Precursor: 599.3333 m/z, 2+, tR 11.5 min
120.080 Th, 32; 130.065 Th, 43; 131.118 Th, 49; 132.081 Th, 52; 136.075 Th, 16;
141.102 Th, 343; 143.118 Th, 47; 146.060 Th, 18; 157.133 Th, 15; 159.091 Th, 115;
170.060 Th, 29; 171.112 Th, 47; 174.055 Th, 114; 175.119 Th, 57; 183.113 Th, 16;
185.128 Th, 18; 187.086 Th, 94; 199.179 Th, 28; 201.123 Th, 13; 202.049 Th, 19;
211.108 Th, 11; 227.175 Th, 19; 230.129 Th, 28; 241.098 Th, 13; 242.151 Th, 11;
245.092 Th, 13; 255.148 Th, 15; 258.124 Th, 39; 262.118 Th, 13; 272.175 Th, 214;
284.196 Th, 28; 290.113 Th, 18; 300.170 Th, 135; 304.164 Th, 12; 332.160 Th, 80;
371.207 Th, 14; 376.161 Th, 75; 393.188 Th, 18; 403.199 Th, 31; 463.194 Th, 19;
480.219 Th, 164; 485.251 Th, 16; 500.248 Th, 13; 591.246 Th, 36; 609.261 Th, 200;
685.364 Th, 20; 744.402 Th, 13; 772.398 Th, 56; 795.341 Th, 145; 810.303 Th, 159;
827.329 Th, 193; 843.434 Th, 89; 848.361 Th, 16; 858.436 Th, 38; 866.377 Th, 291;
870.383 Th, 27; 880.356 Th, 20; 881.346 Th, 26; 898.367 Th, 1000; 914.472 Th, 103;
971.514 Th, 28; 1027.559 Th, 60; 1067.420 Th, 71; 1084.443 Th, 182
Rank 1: AVLAASSLYFR
ID confidence: fairly high
PTMs: none
Molecular formula: C56H88N14O15
Precursor mass error: -2.8 ppm
Explained intensity: 12%
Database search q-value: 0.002
Measured neutral mass: 1196.652 Da
Order not fixed by the main ion series: A1-V2, S7-L8, Y9-F10
Ion assignments: 914.472 -> y8, 843.434 -> y7, 1027.559 -> y9, 175.119 -> y1, 772.398 -> y6, 171.112 -> b2, 143.118 -> a2, 120.080 -> Imm-F, 284.196 -> b3, 685.364 -> y5, 136.075 -> Imm-Y, 485.251 -> y3

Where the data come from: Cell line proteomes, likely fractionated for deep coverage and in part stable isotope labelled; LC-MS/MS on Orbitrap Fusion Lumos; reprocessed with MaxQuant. The protease here was trypsin. MS/MS acquired on Orbitrap Fusion Lumos.